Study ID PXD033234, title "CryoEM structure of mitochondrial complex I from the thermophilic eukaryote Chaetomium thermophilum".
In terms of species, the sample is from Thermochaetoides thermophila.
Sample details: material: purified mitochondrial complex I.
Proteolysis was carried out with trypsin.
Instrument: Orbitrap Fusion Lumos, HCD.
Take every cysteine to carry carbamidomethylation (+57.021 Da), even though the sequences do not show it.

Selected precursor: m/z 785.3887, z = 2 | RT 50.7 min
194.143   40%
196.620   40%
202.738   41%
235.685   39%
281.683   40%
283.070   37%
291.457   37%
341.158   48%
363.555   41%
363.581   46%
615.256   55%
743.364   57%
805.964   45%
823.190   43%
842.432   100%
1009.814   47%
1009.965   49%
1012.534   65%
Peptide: (pyro)-QYPWGIVEVENPR
Reliability: 90%
Modifications: cyclisation to pyroglutamate on the N-terminus; Elemental formula: C73H104N18O21; Mass error: +0.3 ppm; Taxon: Chaetomium thermophilum; Precursor neutral mass: 1568.763 Da
Ions assigned:
ion	m/z
y7	842.43
y9	1012.53
y6	743.36
b5	615.26
int PWG	341.16